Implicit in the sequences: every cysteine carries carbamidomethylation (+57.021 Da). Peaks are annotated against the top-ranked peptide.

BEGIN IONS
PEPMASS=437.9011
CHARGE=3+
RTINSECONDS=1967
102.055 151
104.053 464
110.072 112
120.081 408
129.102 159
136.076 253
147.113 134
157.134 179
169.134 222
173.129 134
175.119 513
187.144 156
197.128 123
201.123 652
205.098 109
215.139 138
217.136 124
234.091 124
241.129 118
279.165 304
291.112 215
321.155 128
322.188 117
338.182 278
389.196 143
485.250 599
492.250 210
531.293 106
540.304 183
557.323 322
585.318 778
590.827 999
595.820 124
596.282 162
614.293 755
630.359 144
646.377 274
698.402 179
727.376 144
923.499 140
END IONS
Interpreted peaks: 175.119 (y1 +R); 338.182 (y2 +Y); 485.250 (y3 +F); 614.293 (y4 +E); 727.376 (y5 +I); 923.499 (y7 +PV); 540.304 (y8++ +R); 590.827 (y9++ +T); 389.196 (b3 +MTR); 585.318 (b5 +PV); 698.402 (b6 +I); 321.155 (y2-NH3); 596.282 (y4-H2O); 531.293 (y8-H2O++); 205.098 (a2); 557.323 (a5); 169.134 (internal-PV-CO); 197.128 (internal-PV); 102.055 (imm(E)); 104.053 (imm(M)); 120.081 (imm(F)); 136.076 (imm(Y))
Possible peptides:
  MTRPVIEFYR (near certain)
Modified residues: none | Chemical formula: C60H94N16O15S | Theoretical neutral mass: 1310.6805 Da | Error: +0.7 ppm | Explained intensity: 68% | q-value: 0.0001 | Neutral mass: 1310.681 Da | Order not shown by the fragments: P4-V5

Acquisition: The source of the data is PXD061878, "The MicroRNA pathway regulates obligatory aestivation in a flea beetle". Source organism: Psylliodes chrysocephalus. The enzyme used for digestion was trypsin. Mass spectrometer: Q Exactive. Fragmentation method: HCD.